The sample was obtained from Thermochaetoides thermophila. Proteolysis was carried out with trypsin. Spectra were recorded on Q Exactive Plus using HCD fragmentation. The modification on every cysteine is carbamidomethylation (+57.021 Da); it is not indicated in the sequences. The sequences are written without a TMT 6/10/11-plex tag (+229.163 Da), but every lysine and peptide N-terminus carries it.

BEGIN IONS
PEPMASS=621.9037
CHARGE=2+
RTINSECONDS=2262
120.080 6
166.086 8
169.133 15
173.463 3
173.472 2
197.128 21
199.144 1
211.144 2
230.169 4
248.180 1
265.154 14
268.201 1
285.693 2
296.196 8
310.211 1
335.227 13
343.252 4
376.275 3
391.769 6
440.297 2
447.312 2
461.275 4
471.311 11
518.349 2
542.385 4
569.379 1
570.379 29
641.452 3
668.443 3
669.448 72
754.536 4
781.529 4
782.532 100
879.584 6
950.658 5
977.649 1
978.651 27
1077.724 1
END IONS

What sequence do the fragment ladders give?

The 2+ precursor ion, m/z 621.9037, has neutral mass 1241.793 Da.

y series, C-terminal residue first, counted from water plus a proton (19.018):
y1 166.086: +147.068 = F
y2 265.154: +99.068 = V
y4 461.275: +196.121 = a gap that fits P + V (order open)
From the final y ion to the whole peptide (MH+): 781.53 = unidentified residues

b ions in order from the N-terminus, measured from a proton (1.007):
b1 343.252: +342.245 = L/I with the terminal +229.16
b2 471.311: +128.059 = Q
b3 570.379: +99.068 = V
b4 669.448: +99.069 = V
b5 782.532: +113.084 = L/I
b6 879.584: +97.052 = P
b7 978.651: +99.067 = V
b8 1077.724: +99.073 = V
From the final b ion to the full peptide (MH+, water subtracted): 147.07 = F

Peptide matched to the spectrum: LQVVLPVVF, computed mass 1241.795 Da. The mass differences alone cannot distinguish L from I.

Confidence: 0.99
Annotated peaks:
782.53	b5
669.45	b4
570.38	b3
978.65	b7
197.13	PV internal
169.13	PV-CO internal
265.15	y2
471.31	b2
166.09	y1
296.20	PVV internal
120.08	imm(F)
879.58	b6
950.66	a7
754.54	a5
542.39	a3
461.28	y4
230.17	intact tag
343.25	b1
641.45	a4
211.14	LP internal
310.21	VLP internal
1077.72	b8
199.14	VV internal